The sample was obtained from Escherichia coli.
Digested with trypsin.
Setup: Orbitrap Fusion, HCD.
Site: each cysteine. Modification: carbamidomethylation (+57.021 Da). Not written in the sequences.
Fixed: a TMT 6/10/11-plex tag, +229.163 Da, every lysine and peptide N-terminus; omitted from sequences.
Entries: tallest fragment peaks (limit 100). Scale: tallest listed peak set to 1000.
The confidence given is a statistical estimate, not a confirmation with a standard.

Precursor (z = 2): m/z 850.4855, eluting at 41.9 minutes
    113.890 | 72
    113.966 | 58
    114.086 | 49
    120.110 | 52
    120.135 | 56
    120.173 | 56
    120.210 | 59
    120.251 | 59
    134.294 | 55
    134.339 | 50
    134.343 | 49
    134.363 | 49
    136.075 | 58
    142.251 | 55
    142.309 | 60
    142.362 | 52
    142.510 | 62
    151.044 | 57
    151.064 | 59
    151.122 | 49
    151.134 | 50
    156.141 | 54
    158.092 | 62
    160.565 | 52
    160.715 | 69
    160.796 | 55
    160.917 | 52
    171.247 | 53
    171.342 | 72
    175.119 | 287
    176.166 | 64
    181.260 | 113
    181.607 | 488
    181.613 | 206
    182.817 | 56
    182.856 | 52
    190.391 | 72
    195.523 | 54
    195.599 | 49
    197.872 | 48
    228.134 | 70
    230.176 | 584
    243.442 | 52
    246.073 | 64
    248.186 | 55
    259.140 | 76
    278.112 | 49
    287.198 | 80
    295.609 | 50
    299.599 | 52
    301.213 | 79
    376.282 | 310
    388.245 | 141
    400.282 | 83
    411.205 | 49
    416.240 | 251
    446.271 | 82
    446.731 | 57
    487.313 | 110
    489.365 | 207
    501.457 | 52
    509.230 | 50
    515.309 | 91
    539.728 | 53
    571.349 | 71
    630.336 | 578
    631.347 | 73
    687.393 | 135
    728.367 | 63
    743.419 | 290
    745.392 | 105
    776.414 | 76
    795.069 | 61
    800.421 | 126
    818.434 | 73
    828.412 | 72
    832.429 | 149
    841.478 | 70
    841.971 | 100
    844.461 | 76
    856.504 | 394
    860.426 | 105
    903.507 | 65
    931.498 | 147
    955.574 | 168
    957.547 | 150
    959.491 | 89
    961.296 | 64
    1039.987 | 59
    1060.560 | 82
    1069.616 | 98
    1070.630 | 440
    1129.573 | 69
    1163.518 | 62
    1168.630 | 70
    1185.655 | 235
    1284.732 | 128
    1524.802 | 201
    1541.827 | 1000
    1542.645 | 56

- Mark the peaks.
  175.119 = y1 +R; 446.271 = y4 +GIT; 631.347 = y6 +NA; 745.392 = y7 +N; 844.461 = y8 +V; 957.547 = y9 +L; 1070.630 = y10 +I; 1185.655 = y11 +D; 1284.732 = y12 +V; 416.240 = b2 +GE; 515.309 = b3 +V; 630.336 = b4 +D; 743.419 = b5 +I; 856.504 = b6 +L; 955.574 = b7 +V; 1069.616 = b8 +N; 158.092 = y1-NH3; 259.140 = y2-NH3; 728.367 = y7-NH3; 1168.630 = y11-NH3; 388.245 = a2; 487.313 = a3; 841.478 = parent-H2O++; 841.971 = parent-NH3++

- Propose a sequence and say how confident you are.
  GEVDILVNNAGITR
Probability: 99%